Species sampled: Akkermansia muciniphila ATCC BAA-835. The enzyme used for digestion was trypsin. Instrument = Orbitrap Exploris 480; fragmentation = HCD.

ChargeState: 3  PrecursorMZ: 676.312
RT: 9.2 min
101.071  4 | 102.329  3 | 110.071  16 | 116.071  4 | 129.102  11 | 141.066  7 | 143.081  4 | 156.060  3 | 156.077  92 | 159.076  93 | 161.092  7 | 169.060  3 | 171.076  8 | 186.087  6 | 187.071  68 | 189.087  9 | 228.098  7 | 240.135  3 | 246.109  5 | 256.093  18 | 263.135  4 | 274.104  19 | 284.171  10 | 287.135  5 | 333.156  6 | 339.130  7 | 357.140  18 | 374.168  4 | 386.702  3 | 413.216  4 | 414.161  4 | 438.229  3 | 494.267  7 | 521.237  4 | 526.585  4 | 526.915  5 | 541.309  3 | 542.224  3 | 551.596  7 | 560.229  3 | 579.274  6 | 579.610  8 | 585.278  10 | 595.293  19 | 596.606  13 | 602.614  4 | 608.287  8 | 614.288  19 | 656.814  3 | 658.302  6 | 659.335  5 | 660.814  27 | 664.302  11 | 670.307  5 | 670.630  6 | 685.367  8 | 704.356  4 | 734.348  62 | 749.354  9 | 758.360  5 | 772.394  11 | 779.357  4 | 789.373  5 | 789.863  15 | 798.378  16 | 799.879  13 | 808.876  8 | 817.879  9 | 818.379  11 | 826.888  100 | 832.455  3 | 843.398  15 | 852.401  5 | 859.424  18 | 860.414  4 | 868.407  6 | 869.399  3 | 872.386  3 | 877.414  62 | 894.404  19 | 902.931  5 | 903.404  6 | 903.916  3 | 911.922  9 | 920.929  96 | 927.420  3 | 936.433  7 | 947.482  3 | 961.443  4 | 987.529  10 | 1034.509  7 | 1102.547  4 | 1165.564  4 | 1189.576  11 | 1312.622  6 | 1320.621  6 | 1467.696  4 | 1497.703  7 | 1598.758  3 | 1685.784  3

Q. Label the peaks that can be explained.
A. y1 +H = 156.077, y2 +K = 284.171, y3 +E = 413.216, y4 +K = 541.309, y6 +GS = 685.367, y7 +S = 772.394, y7²⁺ = 386.702, y8 +S = 859.424, y9 +K = 987.529, y9²⁺ = 494.267, y10 +D = 1102.547, y11 +S = 1189.576, y11²⁺ = 595.293, y12 +M = 1320.621, y12²⁺ = 660.814, y13 +F = 1467.696, y13²⁺ = 734.348, y14²⁺ +Q = 798.378, y15²⁺ +G = 826.888, y16²⁺ +T = 877.414, y16³⁺ = 585.278, y17²⁺ +S = 920.929, y17³⁺ = 614.288, b2 +DA = 187.071, b3 +S = 274.104, b6 +TGQ = 560.229, b17²⁺ = 872.386, b18²⁺ +K = 936.433, y14-H2O²⁺ = 789.373, y14-NH3²⁺ = 789.863, y15-H2O²⁺ = 817.879, y15-NH3²⁺ = 818.379, y16-H2O²⁺ = 868.407, y17-H2O²⁺ = 911.922, b2-H2O = 169.060, b3-H2O = 256.093, b4-H2O = 357.140, b5-H2O = 414.161, b6-H2O = 542.224, b18-H2O²⁺ = 927.420, a2 = 159.076, a3 = 246.109, precursor-H2O³⁺ = 670.307, precursor-NH3³⁺ = 670.630, internal ST-CO = 161.092, internal ST-H2O = 171.076, internal GQ = 186.087, internal ST = 189.087, internal TGQ = 287.135, internal GQF = 333.156, internal STGQ = 374.168, imm Q = 101.071, imm H = 110.071

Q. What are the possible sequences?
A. DASTGQFMSDKSSGSKEKH
Confidence: very strong, 99%
Runners-up: -